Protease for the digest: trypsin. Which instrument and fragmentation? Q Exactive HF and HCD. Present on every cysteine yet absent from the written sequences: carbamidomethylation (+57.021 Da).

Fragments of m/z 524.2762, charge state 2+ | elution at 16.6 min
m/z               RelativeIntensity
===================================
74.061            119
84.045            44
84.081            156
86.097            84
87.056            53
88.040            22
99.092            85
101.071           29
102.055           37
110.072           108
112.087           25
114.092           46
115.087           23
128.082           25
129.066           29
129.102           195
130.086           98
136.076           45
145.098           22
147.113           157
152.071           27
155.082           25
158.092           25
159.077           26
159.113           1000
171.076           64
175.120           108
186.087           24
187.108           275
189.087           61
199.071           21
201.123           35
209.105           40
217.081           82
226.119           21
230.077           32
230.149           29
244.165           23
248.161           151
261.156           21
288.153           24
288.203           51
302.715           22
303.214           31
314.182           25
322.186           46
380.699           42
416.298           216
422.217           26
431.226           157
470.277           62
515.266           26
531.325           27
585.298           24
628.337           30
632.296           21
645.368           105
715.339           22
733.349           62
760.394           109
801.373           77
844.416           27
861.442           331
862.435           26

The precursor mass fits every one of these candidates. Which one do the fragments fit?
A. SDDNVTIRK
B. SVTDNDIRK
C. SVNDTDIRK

Answer: B (SVTDNDIRK). b and y ions matched to peaks: 3 for A, 11 for B and 7 for C.

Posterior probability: 99%
Annotated peaks: {"y1 +K": 147.113, "y2 +R": 303.214, "y3 +I": 416.298, "y4 +D": 531.325, "y5 +N": 645.368, "y6 +D": 760.394, "y6²⁺": 380.699, "y7 +T": 861.442, "y7²⁺": 431.226, "b2 +SV": 187.108, "b3 +T": 288.153, "y1-H2O": 129.102, "y1-NH3": 130.086, "y5-NH3": 628.337, "y5-H2O²⁺": 314.182, "y7-NH3": 844.416, "y7-H2O²⁺": 422.217, "a2": 159.113, "parent-H2O²⁺": 515.266, "internal TD-CO": 189.087, "internal TD-H2O": 199.071, "internal VT": 201.123, "internal TD": 217.081, "internal DN": 230.077, "immonium T": 74.061, "immonium K-NH3": 84.081, "immonium L/I": 86.097, "immonium N": 87.056, "immonium D": 88.040, "immonium R-NH3": 112.087}